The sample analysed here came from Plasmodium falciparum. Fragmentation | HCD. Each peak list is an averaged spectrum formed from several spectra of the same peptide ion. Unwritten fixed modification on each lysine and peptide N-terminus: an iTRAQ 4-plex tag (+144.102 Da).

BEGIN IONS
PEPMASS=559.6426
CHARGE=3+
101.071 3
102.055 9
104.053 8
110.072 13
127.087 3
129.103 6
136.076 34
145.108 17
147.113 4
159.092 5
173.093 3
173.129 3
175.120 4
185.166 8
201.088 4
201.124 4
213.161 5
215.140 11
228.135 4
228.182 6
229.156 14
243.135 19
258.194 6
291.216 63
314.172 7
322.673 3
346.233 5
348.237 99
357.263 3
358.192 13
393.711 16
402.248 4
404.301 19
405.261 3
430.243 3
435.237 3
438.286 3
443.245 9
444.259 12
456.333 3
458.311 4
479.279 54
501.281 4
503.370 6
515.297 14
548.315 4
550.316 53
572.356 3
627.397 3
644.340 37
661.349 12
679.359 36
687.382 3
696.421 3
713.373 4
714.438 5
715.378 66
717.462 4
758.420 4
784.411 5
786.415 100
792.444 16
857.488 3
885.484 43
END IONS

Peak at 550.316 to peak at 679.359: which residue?
The match is glutamate (E): gap 129.043, residue mass 129.043.

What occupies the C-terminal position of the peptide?
Residue: lysine (K).

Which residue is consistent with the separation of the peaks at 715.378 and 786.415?
That is a gap of 71.037, so it matches alanine (A) (residue mass 71.037).

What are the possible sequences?
1) IGEAEAAVIEAMGK	0.99

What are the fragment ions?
{"291.22": "y1", "348.24": "y2", "479.28": "y3", "550.32": "y4", "679.36": "y5", "792.44": "y6", "258.19": "b1", "444.26": "b3", "515.30": "b4", "644.34": "b5", "715.38": "b6", "786.42": "b7", "885.48": "b8", "661.35": "y5-H2O", "687.38": "a6", "758.42": "a7", "857.49": "a8", "173.09": "int EA-CO", "185.17": "int VI-CO", "201.09": "int EA", "213.16": "int VI", "215.14": "int IE-CO", "243.14": "int IE", "314.17": "int IEA", "102.06": "E immonium", "104.05": "M immonium", "145.11": "cleaved tag"}

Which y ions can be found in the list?
y1, y2, y3, y4, y5 and y6.

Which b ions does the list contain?
b1, b3, b4, b5, b6, b7 and b8.